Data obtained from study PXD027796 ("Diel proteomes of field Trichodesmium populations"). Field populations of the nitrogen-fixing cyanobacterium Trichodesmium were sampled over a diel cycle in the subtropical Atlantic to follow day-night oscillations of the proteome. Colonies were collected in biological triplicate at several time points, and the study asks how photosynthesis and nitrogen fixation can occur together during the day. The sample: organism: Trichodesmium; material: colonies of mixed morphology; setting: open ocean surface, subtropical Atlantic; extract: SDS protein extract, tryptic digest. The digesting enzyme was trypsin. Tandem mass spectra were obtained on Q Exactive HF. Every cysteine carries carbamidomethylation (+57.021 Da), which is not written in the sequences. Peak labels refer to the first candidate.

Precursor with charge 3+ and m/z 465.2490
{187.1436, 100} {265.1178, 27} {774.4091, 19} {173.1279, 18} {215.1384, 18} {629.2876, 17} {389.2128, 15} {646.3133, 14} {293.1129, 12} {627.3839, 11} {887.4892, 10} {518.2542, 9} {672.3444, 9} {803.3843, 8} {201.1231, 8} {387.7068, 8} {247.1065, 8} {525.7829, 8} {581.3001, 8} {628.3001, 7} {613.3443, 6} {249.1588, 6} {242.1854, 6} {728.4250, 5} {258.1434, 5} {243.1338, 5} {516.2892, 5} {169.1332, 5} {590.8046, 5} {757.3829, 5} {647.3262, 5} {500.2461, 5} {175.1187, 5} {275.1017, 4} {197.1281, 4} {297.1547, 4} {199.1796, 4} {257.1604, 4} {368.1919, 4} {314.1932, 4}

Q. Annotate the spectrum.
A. {"a2": 187.1436, "b2-H2O": 197.1281, "b2": 215.1384, "internal-LK": 242.1854, "internal-LE": 243.1338, "y2-H2O": 257.1604, "y2-NH3": 258.1434, "internal-EY-CO": 265.1178, "internal-EY-H2O": 275.1017, "internal-EY": 293.1129, "y7²⁺": 387.7068, "y4": 389.2128, "y5-H2O": 500.2461, "y5": 518.2542, "y9²⁺": 525.7829, "y10-H2O²⁺": 581.3001, "y6-H2O": 628.3001, "y6-NH3": 629.2876, "y6": 646.3133, "y7-NH3": 757.3829, "y7": 774.4091, "y8": 887.4892}

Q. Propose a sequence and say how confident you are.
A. TLEYLKQEGGQK, confident, 99%

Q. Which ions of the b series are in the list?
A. b2.

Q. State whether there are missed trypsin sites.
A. Yes, 1: after K6.

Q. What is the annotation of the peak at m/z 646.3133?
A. Peak m/z 646.3133 -> y6: the last 6 residues (QEGGQK), charge 1+.

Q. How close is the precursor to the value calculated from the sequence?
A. Against the calculated m/z of 465.2489, the error is +0.2 ppm.